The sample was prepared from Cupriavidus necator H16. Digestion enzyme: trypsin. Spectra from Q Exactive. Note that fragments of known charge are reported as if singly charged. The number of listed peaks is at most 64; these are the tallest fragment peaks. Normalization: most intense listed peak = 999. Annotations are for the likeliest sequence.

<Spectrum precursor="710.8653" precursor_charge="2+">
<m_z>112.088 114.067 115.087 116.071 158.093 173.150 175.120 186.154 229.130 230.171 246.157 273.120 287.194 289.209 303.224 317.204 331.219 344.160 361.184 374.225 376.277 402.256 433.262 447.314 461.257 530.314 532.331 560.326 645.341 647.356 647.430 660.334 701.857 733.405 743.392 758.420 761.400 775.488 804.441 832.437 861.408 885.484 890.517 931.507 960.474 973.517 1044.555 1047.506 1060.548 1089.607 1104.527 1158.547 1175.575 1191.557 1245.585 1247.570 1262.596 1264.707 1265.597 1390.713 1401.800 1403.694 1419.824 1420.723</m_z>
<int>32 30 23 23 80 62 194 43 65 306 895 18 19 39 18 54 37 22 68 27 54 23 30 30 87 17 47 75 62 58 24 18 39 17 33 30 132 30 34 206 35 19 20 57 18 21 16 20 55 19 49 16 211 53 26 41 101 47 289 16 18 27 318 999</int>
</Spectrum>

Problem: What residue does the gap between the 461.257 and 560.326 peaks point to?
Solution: A difference of 99.069 is observed; it matches valine (V), residue mass 99.068.

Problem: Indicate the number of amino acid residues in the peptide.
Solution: Residue count: 12.

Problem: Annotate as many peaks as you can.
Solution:
y1: 175.120
y2: 246.157
y3: 361.184
y6: 660.334
y8: 861.408
y9: 960.474
y10: 1047.506
y11: 1104.527
b1: 317.204
b2: 374.225
b3: 461.257
b4: 560.326
b5: 647.356
b6: 761.400
b7: 832.437
b8: 931.507
b9: 1060.548
b10: 1175.575
y1-NH3: 158.093
y2-NH3: 229.130
y3-NH3: 344.160
b6-H2O: 743.392
b10-NH3: 1158.547
a1: 289.209
a3: 433.262
a4: 532.331
a6: 733.405
a7: 804.441
prec-H2O++: 701.857
prec: 1420.723
internal SNA: 273.120
immonium R-NH3: 112.088
intact tag: 230.171

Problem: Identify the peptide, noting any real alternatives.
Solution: (tmt)-SGSVSNAVEDAR (0.99)

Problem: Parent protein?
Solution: SCP domain-containing protein (PHG342, Q7WX00), residues 309 to 320 (not unique: other genes encoding it, 1).

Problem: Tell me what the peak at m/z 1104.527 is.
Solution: m/z: 1104.527 | Ion: y11 | Description: the last 11 residues (GSVSNAVEDAR), charge 1+

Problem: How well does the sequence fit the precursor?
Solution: Calc. m/z 710.8651, error +0.3 ppm.

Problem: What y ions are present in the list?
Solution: y1, y2, y3, y6, y8, y9, y10 and y11.